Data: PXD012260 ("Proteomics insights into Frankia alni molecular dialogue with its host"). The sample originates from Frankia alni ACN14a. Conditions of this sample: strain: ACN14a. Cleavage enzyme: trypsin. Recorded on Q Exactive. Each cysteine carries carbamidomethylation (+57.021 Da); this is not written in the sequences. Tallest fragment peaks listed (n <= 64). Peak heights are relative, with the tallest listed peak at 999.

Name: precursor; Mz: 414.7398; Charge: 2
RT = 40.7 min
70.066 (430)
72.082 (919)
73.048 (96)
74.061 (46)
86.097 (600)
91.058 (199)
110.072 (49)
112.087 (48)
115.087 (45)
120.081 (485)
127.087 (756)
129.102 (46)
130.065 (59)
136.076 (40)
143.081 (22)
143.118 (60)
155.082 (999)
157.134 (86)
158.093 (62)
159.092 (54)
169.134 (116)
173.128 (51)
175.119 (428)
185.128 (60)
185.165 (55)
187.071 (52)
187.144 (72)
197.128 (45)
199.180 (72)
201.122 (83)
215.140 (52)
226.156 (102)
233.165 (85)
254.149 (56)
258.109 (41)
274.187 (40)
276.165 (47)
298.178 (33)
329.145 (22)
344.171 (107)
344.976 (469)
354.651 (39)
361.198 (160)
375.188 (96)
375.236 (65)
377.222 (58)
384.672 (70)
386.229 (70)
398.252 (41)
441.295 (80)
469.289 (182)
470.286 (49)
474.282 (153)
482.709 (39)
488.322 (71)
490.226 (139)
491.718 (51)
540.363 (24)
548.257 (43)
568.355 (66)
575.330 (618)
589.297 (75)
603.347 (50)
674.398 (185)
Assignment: GPVTLWR
ID confidence: near certain, 99%
Modifications: none | Chemical formula: C39H61N11O9 | Precursor error: -0.4 ppm | Share of listed intensity explained: 66% | Bonds covered: 6 of 6 | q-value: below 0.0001 | Protein: non-specific serine/threonine protein kinase (FRAAL6867, Q0RAQ0) | Position in protein: 60-66 | Stretches of unproven order: none
Matched peaks: 175.119 -> y1 +R; 361.198 -> y2 +W; 474.282 -> y3 +L; 575.330 -> y4 +T; 674.398 -> y5 +V; 386.229 -> y6^2 +P; 155.082 -> b2 +GP; 254.149 -> b3 +V; 158.093 -> y1-17; 344.171 -> y2-17; 377.222 -> y6-18^2; 127.087 -> a2; 226.156 -> a3; 169.134 -> int. PV-28; 173.128 -> int. VT-28; 187.144 -> int. TL-28; 197.128 -> int. PV; 201.122 -> int. VT; 215.140 -> int. TL; 298.178 -> int. PVT; 70.066 -> imm P; 72.082 -> imm V; 74.061 -> imm T; 86.097 -> imm L/I; 112.087 -> imm R-17; 159.092 -> imm W